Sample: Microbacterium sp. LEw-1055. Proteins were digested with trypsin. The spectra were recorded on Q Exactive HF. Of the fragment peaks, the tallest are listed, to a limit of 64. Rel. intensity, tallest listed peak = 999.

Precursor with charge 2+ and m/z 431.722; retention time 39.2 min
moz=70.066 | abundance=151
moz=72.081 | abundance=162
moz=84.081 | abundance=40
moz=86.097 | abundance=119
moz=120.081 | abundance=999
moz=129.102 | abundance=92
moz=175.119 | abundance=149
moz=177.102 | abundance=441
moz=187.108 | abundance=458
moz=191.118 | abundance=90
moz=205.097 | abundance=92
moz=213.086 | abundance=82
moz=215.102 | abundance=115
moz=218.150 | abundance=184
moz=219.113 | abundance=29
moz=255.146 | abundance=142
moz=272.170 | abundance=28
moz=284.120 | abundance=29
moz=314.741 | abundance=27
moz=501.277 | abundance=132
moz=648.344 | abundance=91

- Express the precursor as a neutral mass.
  The m/z less the proton mass (1.00728), all multiplied by 2, is 861.429 Da.

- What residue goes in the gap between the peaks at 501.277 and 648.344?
  Between the peaks lies a gap of 147.067, matching phenylalanine (F), for which the residue mass is 147.068.

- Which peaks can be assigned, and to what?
  175.12: y1, 272.17: y2, 501.28: y5, 648.34: y6, 215.10: b2, 255.15: y2-NH3, 187.11: a2, 191.12: int(FA-CO), 219.11: int(FA), 70.07: immonium P, 72.08: immonium V, 120.08: immonium F

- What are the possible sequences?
  DVFASAPR, probable, 90%

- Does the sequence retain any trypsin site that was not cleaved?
  Missed cleavages: none.

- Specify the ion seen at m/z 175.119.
  m/z 175.119 is due to y1, that is, the last residue (R), charge 1+.